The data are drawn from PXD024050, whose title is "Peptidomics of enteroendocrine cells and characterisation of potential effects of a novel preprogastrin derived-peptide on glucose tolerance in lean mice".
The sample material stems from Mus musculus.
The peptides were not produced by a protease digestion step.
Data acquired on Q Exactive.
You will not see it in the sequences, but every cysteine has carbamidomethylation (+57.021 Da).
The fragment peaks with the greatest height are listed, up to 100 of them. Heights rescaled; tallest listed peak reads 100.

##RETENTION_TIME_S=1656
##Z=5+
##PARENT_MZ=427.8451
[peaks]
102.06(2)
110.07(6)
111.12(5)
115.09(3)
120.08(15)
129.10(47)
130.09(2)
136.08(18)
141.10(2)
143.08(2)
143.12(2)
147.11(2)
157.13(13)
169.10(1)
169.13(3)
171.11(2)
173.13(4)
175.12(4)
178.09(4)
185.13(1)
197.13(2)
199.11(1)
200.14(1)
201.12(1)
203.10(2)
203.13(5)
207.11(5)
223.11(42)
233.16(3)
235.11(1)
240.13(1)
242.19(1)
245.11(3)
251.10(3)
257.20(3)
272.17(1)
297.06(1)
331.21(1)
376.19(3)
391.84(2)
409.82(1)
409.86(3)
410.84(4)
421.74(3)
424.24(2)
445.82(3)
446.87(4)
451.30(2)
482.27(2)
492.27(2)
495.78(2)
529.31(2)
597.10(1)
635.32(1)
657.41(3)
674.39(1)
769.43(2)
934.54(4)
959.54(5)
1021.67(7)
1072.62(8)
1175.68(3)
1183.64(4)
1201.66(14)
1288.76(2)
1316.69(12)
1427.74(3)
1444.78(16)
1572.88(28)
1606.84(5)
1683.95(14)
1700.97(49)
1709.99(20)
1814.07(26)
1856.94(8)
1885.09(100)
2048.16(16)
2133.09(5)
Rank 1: SYAIKKKDELERVAKSNR (99%)
Elemental formula: C92H159N29O29 | Matched intensity: 67% | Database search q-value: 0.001 | Source protein: Small ribosomal subunit protein uS7 (Rps5, P97461) | Position in protein: 187-204 | Organism: Mus musculus | Precursor neutral mass: 2134.189 Da
Matched peaks: y16 at 1885.09; y14 at 1700.97; a2 at 223.11; y13 at 1572.88; y15 at 1814.07; Y immonium at 136.08; y17 at 2048.16; y12 at 1444.78; y14-NH3 at 1683.95; y10 at 1201.66; int(AI-CO) at 157.13; y11 at 1316.69; y9 at 1072.62; y8 at 959.54; int(YA-CO) at 207.11; y1 at 175.12; y10-H2O at 1183.64; b8 at 934.54; b2 at 251.10; y3 at 376.19; int(KK) at 257.20; y12-NH3 at 1427.74; y12+++ at 482.27; int(VA-CO) at 143.12; E immonium at 102.06; int(VA) at 171.11; precursor-H2O^5 at 424.24; int(AI) at 185.13; y6 at 674.39; int(AK) at 200.14; int(YA) at 235.11; int(IK) at 242.19